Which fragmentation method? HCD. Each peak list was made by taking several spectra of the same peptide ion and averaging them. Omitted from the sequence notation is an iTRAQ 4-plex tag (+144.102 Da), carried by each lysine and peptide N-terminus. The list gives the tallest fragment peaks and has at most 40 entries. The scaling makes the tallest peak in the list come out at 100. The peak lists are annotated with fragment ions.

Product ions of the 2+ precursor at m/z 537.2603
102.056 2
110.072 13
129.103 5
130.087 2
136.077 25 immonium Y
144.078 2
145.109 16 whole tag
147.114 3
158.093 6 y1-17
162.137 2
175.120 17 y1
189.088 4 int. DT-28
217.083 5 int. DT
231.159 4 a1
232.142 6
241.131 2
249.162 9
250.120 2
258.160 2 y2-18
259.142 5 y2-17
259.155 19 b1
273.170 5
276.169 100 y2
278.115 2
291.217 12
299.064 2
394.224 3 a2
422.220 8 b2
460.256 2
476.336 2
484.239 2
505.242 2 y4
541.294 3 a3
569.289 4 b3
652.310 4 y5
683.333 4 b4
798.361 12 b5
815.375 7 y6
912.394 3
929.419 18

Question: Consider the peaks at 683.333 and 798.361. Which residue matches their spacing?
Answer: Between the peaks lies a gap of 115.028, matching aspartate (D), for which the residue mass is 115.027.

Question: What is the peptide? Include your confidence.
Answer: NYFNDTR (0.99)

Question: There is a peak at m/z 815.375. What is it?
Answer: Peak at m/z 815.375, assigned y6: the last 6 residues (YFNDTR), charge 1+.

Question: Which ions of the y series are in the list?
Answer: y1, y2, y4, y5 and y6.

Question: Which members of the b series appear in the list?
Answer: b1, b2, b3, b4 and b5.